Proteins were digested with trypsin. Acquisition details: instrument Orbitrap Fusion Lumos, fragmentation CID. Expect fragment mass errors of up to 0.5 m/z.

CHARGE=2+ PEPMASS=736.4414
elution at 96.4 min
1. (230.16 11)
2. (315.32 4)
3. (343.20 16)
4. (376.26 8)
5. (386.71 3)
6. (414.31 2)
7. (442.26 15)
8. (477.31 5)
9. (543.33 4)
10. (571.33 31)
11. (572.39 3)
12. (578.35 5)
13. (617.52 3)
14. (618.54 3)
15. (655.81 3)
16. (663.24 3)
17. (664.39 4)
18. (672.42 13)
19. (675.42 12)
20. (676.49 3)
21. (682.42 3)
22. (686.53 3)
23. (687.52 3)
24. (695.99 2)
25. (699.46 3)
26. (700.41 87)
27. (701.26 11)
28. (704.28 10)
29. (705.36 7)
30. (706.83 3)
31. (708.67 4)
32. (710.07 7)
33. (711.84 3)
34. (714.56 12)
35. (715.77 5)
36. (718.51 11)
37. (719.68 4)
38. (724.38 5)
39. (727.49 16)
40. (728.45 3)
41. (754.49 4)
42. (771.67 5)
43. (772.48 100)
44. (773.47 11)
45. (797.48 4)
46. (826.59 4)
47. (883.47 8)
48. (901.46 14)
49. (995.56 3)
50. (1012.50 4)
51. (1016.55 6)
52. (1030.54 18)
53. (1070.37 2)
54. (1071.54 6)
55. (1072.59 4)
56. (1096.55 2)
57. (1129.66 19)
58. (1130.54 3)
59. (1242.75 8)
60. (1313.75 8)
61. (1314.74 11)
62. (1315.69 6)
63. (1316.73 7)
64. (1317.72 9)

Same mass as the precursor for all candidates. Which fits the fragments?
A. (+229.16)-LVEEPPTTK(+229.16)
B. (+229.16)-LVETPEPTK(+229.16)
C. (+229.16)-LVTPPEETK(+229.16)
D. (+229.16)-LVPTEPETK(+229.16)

Option A, (+229.16)-LVEEPPTTK(+229.16). The number of matched b and y ions is 16 for A, 11 for B, 9 for C and 8 for D.

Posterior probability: 99%
Ion assignments:
| m/z | ion |
|---|---|
| 772.48 | y5 |
| 700.41 | b4 |
| 571.33 | b3 |
| 1129.66 | y8 |
| 1030.54 | y7 |
| 727.49 | p-H2O^2 |
| 343.20 | b1 |
| 442.26 | b2 |
| 901.46 | y6 |
| 672.42 | a4 |
| 675.42 | y4 |
| 701.26 | b4 13C |
| 773.47 | y5 13C |
| 883.47 | y6-H2O |
| 376.26 | y1 |
| 578.35 | y3 |
| 477.31 | y2 |
| 797.48 | b5 |
| 315.32 | a1 |
| 1012.50 | y7-H2O |
| 754.49 | y5-H2O |
| 543.33 | a3 |
| 1130.54 | y8 13C |
| 682.42 | b4-H2O |
| 386.71 | y5^2 |
| 676.49 | y4 13C |
| 572.39 | b3 13C |
| 995.56 | b7 |
| 1096.55 | b8 |
| 414.31 | a2 |